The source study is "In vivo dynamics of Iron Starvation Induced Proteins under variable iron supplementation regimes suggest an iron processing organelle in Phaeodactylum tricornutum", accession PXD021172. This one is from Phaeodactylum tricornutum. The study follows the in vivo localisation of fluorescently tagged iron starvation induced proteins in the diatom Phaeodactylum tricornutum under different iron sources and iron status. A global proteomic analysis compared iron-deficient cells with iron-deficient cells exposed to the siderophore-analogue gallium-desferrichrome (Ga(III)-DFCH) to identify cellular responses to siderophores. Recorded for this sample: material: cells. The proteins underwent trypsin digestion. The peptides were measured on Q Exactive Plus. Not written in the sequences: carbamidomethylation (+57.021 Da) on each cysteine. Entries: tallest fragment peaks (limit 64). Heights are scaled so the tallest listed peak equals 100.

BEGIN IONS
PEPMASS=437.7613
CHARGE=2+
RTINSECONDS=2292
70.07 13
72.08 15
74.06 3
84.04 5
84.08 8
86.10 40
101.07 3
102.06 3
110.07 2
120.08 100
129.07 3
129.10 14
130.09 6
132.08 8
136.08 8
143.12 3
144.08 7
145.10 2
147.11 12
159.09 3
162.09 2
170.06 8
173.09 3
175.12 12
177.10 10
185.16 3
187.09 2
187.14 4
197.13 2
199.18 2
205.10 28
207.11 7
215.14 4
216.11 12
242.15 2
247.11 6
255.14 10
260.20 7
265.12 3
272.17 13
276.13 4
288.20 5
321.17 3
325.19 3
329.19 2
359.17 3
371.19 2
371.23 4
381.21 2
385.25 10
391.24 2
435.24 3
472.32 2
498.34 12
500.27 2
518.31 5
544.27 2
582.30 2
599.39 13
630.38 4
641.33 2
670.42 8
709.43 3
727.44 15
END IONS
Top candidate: FGATIIPR, probability 0.99
Modifications: none; Monoisotopic mass: 873.5072 Da; Error: +0.9 ppm; Explained intensity: 63%; Bond coverage: 7 of 7; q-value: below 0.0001; Protein: Uncharacterized protein (PTTT1_LOCUS10782, A0A8J9T137); Residues: 9-16; Protein's organism: Phaeodactylum tricornutum; Residues whose order the peaks leave open: none
What each peak is: [(120.08, "F immonium"), (86.10, "L/I immonium"), (205.10, "b2"), (727.44, "y7"), (70.07, "P immonium"), (272.17, "y2"), (599.39, "y5"), (175.12, "y1"), (498.34, "y4"), (385.25, "y3"), (255.14, "y2-NH3"), (177.10, "a2"), (670.42, "y6"), (276.13, "b3"), (187.14, "int. TI-CO"), (215.14, "int. TI"), (101.07, "int. GA-CO"), (359.17, "b4-H2O"), (129.07, "int. GA"), (173.09, "int. AT"), (74.06, "T immonium"), (709.43, "y7-H2O"), (187.09, "b2-H2O"), (145.10, "int. AT-CO"), (197.13, "int. TI-H2O")]